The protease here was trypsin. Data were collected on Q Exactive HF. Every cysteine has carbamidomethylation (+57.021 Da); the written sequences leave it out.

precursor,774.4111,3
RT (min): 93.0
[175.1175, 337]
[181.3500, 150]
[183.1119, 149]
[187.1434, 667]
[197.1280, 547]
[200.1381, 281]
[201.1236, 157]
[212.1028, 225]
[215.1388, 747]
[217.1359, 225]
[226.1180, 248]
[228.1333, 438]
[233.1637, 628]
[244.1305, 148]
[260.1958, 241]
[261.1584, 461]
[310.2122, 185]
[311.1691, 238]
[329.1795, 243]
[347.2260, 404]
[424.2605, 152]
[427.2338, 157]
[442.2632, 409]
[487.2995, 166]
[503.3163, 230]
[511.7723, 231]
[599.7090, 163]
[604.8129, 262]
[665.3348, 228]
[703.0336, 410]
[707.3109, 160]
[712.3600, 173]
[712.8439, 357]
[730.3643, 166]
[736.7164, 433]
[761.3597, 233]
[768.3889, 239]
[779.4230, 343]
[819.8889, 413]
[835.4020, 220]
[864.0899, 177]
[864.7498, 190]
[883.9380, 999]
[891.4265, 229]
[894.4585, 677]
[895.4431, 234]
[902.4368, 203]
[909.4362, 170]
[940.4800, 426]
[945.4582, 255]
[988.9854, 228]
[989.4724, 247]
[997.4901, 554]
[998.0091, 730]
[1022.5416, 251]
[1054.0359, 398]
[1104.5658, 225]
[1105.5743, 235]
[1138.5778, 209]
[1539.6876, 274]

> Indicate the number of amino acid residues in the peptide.
21 residues in total.

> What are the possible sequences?
ITLNIKVDSEADKDFEGVSIK - 99%

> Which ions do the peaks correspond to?
SI-18 internal = 183.11 | a2 = 187.14 | b2-18 = 197.13 | LN-28 internal = 200.14 | SI internal = 201.12 | b2 = 215.14 | LN internal = 228.13 | y2 = 260.20 | b3-18 = 310.21 | TLN-18 internal = 311.17 | TLN internal = 329.18 | y3 = 347.23 | b4-18 = 424.26 | b4 = 442.26 | y5 = 503.32 | y9^2+ = 511.77 | y11^2+ = 604.81 | y18^3+ = 665.33 | y19^3+ = 703.03 | y13^2+ = 712.84 | y20^3+ = 736.72 | y14-18^2+ = 761.36 | y7 = 779.42 | y15^2+ = 819.89 | y16^2+ = 883.94 | y8 = 894.46 | y17^2+ = 940.48 | y18-17^2+ = 988.99 | y18^2+ = 997.49 | y9 = 1022.54 | y19^2+ = 1054.04 | y20^2+ = 1104.57 | y14 = 1539.69